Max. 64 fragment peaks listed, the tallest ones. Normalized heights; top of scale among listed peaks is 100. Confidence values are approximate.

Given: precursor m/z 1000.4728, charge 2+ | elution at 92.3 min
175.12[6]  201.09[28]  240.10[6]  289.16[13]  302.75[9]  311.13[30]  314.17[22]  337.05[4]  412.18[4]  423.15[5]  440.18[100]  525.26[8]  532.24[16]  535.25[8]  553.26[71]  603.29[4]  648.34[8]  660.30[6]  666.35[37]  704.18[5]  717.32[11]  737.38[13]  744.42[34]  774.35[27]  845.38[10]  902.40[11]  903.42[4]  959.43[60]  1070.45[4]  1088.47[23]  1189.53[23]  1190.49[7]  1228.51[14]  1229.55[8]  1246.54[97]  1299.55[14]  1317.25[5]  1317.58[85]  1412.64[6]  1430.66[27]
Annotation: 175.12 -> y1 +R, 289.16 -> y3 +GG, 532.24 -> y6 +GGE, 603.29 -> y7 +A, 660.30 -> y8 +G, 717.32 -> y9 +G, 774.35 -> y10 +G, 845.38 -> y11 +A, 902.40 -> y12 +G, 959.43 -> y13 +G, 1088.47 -> y14 +E, 1189.53 -> y15 +T, 1246.54 -> y16 +G, 1317.58 -> y17 +A, 1430.66 -> y18 +L, 1070.45 -> y14-H2O, 1228.51 -> y16-H2O, 1412.64 -> y18-H2O, 240.10 -> b2-NH3, 311.13 -> b3-NH3, 440.18 -> b4-NH3, 553.26 -> b5-NH3, 666.35 -> b6-NH3, 737.38 -> b7-NH3, 201.09 -> internal-AE, 314.17 -> internal-AEL
Putative peptide: QQAELLAGTEGGAGGGAGGEGGR, probability 99%
Formula: C79H130N28O33
Calculated monoisotopic mass: 1998.9355 Da
Mass error: -2.2 ppm
Bonds covered: 15 of 22
Protein match: Uncharacterized protein (CHLRE_03g189605v5, A0A2K3DY83)
Position in protein: 1049-1071
Organism: Chlamydomonas reinhardtii
Measured neutral mass: 1998.931 Da

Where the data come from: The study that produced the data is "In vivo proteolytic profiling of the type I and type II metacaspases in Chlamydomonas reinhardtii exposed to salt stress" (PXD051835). Species: Chlamydomonas reinhardtii. Experimental condition: material: cells; extract: N-terminal peptides enriched by strong cation exchange; mix: wild type (light label) and metacaspase mutant (heavy label). Peptides were generated by digestion with trypsin. The spectra come from Q Exactive HF, and fragmentation was by HCD.